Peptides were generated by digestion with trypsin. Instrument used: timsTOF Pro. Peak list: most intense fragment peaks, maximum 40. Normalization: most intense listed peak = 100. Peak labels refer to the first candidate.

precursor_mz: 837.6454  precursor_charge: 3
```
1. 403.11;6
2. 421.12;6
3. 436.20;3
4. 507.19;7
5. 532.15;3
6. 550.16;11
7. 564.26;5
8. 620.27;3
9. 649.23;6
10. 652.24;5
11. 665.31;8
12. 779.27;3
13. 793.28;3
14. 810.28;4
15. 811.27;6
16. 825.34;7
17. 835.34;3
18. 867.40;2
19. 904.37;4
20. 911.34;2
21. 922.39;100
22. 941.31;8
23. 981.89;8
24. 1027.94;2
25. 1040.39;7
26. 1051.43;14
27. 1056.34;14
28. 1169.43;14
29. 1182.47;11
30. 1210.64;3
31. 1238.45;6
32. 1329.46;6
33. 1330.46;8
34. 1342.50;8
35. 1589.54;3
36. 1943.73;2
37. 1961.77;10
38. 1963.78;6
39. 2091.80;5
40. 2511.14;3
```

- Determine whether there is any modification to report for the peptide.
  Yes. Modification(s): carbamidomethylation on C2, carbamidomethylation on C10 and carbamidomethylation on C14.

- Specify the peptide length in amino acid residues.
  20 residues long.

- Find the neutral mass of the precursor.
  The expression (m/z − 1.00728) × 3 evaluates to 2509.914 Da.

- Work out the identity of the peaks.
  b3-H2O: 403.11
b3: 421.12
y4: 436.20
internal-PYMD: 507.19
b4-H2O: 532.15
b4: 550.16
y5: 564.26
internal-PYMDL: 620.27
y6: 665.31
b6: 810.28
y7: 825.34
y8-H2O: 904.37
y8: 922.39
b7: 941.31
y9: 1051.43
b8: 1056.34
b9: 1169.43
y10: 1182.47
b10: 1329.46
b10 M+1: 1330.46
y11: 1342.50
b12: 1589.54
y16: 1961.77

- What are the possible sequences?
  EC[+57.0215]MEPYMDLC[+57.0215]MEPC[+57.0215]TQDSSK [99%]

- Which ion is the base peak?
  Ion: y8. m/z: 922.39. Corresponds to the last 8 residues (PCTQDSSK), charge 1+.

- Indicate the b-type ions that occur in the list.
  b3, b4, b6, b7, b8, b9, b10 and b12.